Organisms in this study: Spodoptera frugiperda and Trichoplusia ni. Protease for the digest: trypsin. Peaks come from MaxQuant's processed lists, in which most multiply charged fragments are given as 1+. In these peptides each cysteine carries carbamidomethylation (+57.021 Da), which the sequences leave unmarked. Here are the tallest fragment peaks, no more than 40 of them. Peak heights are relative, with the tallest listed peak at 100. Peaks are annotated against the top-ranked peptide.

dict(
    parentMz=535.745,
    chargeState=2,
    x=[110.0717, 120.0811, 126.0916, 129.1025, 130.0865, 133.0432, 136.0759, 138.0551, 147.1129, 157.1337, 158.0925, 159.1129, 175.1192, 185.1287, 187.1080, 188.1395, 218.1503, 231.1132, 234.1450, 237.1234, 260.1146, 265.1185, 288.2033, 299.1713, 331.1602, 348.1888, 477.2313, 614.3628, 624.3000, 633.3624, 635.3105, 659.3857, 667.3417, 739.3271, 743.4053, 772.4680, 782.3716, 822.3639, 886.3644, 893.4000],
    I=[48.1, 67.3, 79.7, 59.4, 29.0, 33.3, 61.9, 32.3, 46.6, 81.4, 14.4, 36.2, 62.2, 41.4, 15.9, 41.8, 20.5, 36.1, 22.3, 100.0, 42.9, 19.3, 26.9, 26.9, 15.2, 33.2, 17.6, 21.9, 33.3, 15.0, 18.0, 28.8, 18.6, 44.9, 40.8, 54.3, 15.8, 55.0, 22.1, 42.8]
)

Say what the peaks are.
147.1129 is y1 +K, 234.1450 is y2 +S, 348.1888 is y3 +N, 477.2313 is y4 +E, 624.3000 is y5 +F, 739.3271 is y6 +D, 886.3644 is y7 +M(+15.99), 185.1287 is b2 +LA, 129.1025 is y1-18, 130.0865 is y1-17, 331.1602 is y3-17, 822.3639 is y7-64, 893.4000 is y8-64, 157.1337 is a2, 120.0811 is imm(F)

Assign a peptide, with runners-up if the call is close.
LAM(+15.99)DFENSK
Assignment confidence: 0.99

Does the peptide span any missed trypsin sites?
No missed cleavages.

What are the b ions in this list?
b2.

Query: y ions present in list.
y1, y2, y3, y4, y5, y6 and y7.